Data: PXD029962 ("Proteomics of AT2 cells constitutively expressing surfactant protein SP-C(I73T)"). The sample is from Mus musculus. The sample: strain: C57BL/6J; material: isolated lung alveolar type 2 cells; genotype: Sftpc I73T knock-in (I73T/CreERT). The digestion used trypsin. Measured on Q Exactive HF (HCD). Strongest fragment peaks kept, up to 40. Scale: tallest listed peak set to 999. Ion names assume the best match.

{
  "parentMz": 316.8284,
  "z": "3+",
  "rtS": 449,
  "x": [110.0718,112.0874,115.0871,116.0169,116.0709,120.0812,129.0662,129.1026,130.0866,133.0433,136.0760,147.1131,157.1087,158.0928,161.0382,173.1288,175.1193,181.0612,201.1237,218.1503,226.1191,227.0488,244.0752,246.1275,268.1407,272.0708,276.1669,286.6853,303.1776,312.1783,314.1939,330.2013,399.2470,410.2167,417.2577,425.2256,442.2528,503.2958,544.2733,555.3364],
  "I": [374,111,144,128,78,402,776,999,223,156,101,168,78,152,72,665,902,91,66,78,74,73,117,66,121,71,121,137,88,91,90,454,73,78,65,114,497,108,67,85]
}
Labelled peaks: 175.1193 = y1+; 286.6853 = y4++; 330.2013 = y5++; 410.2167 = y6++; 157.1087 = y1-H2O+; 158.0928 = y1-NH3+; 314.1939 = y2-NH3+; 442.2528 = y3-NH3+; 555.3364 = y4-NH3+; 272.0708 = b2-H2O+; 112.0874 = immonium R-NH3; 133.0433 = immonium C(cam)
Best hit: EC[+57.0215]SIQRR
Estimated confidence: 99%
Alternative assignments: nothing close
Mods: carbamidomethylation on C2
Elemental formula: C36H65N15O13S
Monoisotopic mass: 947.4607 Da
Precursor error: +2.8 ppm
Share of listed intensity explained: 34%
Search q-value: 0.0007
Protein match: Propionyl-CoA carboxylase alpha chain, mitochondrial (Pcca, Q91ZA3)
Residues: 285-291
Taxon: Mus musculus
Precursor neutral mass: 947.463 Da
Residues the ladder does not order: I4-R6